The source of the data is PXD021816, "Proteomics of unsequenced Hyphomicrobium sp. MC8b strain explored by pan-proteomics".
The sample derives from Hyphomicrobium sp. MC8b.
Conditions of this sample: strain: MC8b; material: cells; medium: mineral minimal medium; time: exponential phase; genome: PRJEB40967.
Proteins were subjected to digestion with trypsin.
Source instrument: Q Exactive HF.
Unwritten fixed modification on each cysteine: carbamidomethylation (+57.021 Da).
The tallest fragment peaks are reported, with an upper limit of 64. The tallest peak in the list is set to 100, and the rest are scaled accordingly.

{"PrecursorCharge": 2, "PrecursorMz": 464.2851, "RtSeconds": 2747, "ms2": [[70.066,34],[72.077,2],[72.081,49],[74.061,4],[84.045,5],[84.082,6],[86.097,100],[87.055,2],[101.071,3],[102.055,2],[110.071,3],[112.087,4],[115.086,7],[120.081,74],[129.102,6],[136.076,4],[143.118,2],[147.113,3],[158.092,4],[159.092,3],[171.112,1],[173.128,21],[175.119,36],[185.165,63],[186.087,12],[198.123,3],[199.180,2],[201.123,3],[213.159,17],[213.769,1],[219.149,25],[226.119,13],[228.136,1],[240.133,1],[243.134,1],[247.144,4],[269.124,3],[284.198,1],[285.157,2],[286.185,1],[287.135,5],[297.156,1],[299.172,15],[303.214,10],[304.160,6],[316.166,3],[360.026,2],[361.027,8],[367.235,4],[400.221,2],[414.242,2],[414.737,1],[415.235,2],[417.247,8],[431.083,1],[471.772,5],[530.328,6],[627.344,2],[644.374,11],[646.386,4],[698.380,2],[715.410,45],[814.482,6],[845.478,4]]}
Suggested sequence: LVANLIER
Estimated probability: 99%
Molecular formula: C41H74N12O12
Calculated mass: 926.5549 Da
Error: +0.8 ppm
Share of listed intensity explained: 60%
Residues whose order the peaks leave open: none
What each peak is: 72.08 -> imm. V, 84.05 -> imm. E-H2O, 86.10 -> imm. L/I, 87.06 -> imm. N, 102.06 -> imm. E, 112.09 -> imm. R-NH3, 143.12 -> internal-VA-CO, 158.09 -> y1-NH3, 171.11 -> internal-VA, 175.12 -> y1, 185.17 -> a2, 186.09 -> internal-AN, 213.16 -> b2, 228.14 -> internal-NL, 243.13 -> internal-IE, 284.20 -> b3, 285.16 -> internal-VAN, 287.14 -> y2-NH3, 299.17 -> internal-ANL, 304.16 -> y2, 400.22 -> y3-NH3, 417.25 -> y3, 530.33 -> y4, 627.34 -> y5-NH3, 644.37 -> y5, 698.38 -> y6-NH3, 715.41 -> y6, 814.48 -> y7